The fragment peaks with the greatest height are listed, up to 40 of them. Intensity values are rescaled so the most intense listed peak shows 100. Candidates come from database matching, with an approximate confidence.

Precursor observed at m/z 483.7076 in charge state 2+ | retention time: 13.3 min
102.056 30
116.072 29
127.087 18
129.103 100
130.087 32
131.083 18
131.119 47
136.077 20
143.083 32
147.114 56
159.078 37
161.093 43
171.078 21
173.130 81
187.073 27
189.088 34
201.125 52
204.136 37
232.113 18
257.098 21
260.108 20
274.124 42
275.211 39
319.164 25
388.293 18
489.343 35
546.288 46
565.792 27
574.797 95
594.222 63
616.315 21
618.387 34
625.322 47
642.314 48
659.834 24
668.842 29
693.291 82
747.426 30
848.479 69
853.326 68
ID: IC[+57.0215]VC[+57.0215]DN[+0.9840]GK
Conf.: 99%
Elemental formula: C37H63N11O15S2
Monoisotopic mass: 965.3947 Da
Mass error: +6.2 ppm
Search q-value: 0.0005
Protein match: Collagen alpha-1(I) chain (COL1A1, P02452)
Protein positions: 60-67
Protein's organism: Homo sapiens
Measured neutral mass: 965.401 Da
Order not fixed by the main ion series: C4-D5
Assignments: 129.103 y1-H2O, 130.087 y1-NH3, 147.114 y1, 204.136 y2, 274.124 b2, 319.164 y3, 594.222 y5, 693.291 y6, 853.326 y7

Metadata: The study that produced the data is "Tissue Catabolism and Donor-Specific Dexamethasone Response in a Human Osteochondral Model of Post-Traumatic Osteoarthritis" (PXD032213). Taxonomy: Homo sapiens. Experimental condition: material: explant culture medium; clinical group: normal (Collins grade 0-1); treatment: no treatment; time: pooled medium days 3-21; medium: low-glucose phenol red-free DMEM. The peptides come from proteins digested with trypsin. Tandem mass spectra were obtained on Q Exactive HF-X by means of HCD fragmentation.